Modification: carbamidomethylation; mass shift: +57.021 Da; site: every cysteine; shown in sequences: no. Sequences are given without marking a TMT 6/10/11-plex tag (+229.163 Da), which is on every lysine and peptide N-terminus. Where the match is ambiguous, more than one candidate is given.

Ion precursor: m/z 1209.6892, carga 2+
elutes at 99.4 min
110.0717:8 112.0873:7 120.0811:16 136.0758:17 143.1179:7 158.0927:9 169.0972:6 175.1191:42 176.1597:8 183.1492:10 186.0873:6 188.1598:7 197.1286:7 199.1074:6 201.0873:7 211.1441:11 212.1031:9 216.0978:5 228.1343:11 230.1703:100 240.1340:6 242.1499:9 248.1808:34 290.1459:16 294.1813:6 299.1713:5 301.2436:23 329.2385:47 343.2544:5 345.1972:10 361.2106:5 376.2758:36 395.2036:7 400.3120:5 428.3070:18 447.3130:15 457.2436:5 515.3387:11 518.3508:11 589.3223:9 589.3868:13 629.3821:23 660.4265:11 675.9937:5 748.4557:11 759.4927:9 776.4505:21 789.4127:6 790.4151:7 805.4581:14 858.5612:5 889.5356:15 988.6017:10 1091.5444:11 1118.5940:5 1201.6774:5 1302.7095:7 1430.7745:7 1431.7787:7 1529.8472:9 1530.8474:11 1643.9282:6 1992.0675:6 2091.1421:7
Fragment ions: 175.1191 = y1 +R, 395.2036 = y3 +YG, 805.4581 = y7, 1118.5940 = y10 +QGQ, 1302.7095 = y12 +AL, 1430.7745 = y13 +Q, 1529.8472 = y14 +V, 329.2385 = b1 +V, 428.3070 = b2 +V, 515.3387 = b3 +S, 629.3821 = b4 +N, 776.4505 = b5 +F, 889.5356 = b6 +I, 988.6017 = b7 +V, 158.0927 = y1-NH3, 301.2436 = a1, 400.3120 = a2, 748.4557 = a5, 299.1713 = internal VQA, 112.0873 = imm(R-NH3), 120.0811 = imm(F), 136.0758 = imm(Y), 230.1703 = intact tag, 1431.7787 = y13 isotope, 1530.8474 = y14 isotope
Interpretation: VVSNFIVQALQGQPLTVYGR (prob. 0.99)
Chemical formula: C108[13C]4H181N28[15N]O30
Calculated mass: 2417.3634 Da
Precursor error: +0.2 ppm
Backbone bonds with an ion: 12 of 19
Neutral mass: 2417.364 Da

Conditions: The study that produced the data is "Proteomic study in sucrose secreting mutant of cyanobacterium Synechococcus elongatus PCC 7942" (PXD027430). Material from Synechococcus elongatus PCC 7942 = FACHB-805 was analysed. Conditions of this sample: strain: PCC 7942. Digest: trypsin. The spectra were recorded on Q Exactive HF.